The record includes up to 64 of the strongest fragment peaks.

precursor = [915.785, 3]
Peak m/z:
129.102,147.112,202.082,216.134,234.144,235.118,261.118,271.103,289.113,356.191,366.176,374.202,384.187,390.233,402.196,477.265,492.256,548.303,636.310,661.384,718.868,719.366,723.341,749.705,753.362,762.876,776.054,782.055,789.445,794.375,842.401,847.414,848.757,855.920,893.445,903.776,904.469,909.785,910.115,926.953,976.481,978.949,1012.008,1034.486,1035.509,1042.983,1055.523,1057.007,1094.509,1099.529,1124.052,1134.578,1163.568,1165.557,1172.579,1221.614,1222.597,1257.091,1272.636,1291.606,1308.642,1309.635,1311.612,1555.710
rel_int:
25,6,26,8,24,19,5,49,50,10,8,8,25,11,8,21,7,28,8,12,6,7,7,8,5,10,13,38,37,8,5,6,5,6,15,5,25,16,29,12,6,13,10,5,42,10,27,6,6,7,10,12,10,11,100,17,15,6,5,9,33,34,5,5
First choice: SNSLPHSAVSNAGSKSSVMDGAIASGVSK
Assignment confidence: very high
Mods: none
Elemental formula: C112H189N35O43S
Share of listed intensity explained: 86%
Backbone bonds with an ion: 22 of 28
Taxon: Homo sapiens
Precursor neutral mass: 2744.333 Da
Residues the ladder does not order: S1-N2, S10-A12, G13-S14, G21-A22, G26-V27
Peaks accounted for: {"y25^2": 1172.579, "b3": 289.113, "b3-18": 271.103, "y11": 1035.509, "y9": 789.445, "y14 13C": 1309.635, "y14": 1308.642, "parent-17^3": 910.115, "y6": 548.303, "y23^2": 1055.523, "b2": 202.082, "y1-18": 129.102, "b4-18": 384.187, "y10": 904.469, "y2": 234.144, "y5": 477.265, "PH internal": 235.118, "y13": 1221.614, "parent-18^3": 909.785, "b9": 893.445, "b20^2": 978.949, "y12": 1134.578, "y20^2": 926.953, "y7": 661.384, "y4": 390.233, "b12": 1165.557, "b16^2": 762.876, "b22^2": 1042.983, "y25-18^2": 1163.568, "y22^2": 1012.008, "y24^2": 1124.052, "b14-18": 1291.606, "b6": 636.310, "y2-18": 216.134, "b4": 402.196, "b8": 794.375, "a4": 374.202, "b7": 723.341, "y15^2 13C": 719.366, "b23^2": 1099.529, "PHSAV internal": 492.256, "y15^2": 718.868, "b18-17^2": 847.414, "y21^2": 976.481, "y1": 147.112, "b18^2": 855.920, "y27^3": 848.757, "y27^2": 1272.636, "a3": 261.118}

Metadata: Biological source: Homo sapiens. Protease used: trypsin. The fragments were produced by HCD.